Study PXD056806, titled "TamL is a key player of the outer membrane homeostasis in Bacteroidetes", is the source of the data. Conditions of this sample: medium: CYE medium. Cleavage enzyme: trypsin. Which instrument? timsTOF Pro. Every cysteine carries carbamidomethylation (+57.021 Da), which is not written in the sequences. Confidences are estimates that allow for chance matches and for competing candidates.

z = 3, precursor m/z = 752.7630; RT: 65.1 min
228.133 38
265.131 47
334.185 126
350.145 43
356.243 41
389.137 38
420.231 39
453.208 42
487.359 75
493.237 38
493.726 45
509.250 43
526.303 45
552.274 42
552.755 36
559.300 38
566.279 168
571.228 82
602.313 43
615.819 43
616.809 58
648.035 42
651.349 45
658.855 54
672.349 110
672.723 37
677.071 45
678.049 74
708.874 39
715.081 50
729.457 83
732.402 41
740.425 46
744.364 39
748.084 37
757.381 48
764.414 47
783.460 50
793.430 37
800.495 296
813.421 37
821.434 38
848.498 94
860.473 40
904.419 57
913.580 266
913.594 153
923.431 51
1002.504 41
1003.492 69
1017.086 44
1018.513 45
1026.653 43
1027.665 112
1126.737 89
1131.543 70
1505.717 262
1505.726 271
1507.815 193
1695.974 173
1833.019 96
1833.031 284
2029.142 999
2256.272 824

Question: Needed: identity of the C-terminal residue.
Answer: It is lysine (K).

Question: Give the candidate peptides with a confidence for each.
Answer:
1. NLPVHPDTQEVLLANQVLKK	firm

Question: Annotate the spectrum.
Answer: y4 at 487.359; y6 at 729.457; y7 at 800.495; y8 at 913.580; y9 at 1026.653; y15 at 1695.974; y15²⁺ at 848.498; y16 at 1833.019; y18 at 2029.142; b2 at 228.133; b9 at 1002.504; b10 at 1131.543; b10²⁺ at 566.279; b11²⁺ at 615.819; b12²⁺ at 672.349; b14²⁺ at 764.414; b15²⁺ at 821.434; y7-NH3 at 783.460; b9-NH3²⁺ at 493.237; precursor at 2256.272; internal-PVH at 334.185; internal-HPD at 350.145

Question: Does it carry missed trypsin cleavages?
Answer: missed=1; after K19.

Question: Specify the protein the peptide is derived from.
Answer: DUF4861 domain-containing protein (SAMN05444388_11299, A0A1M5TZ31), residues 128 to 147.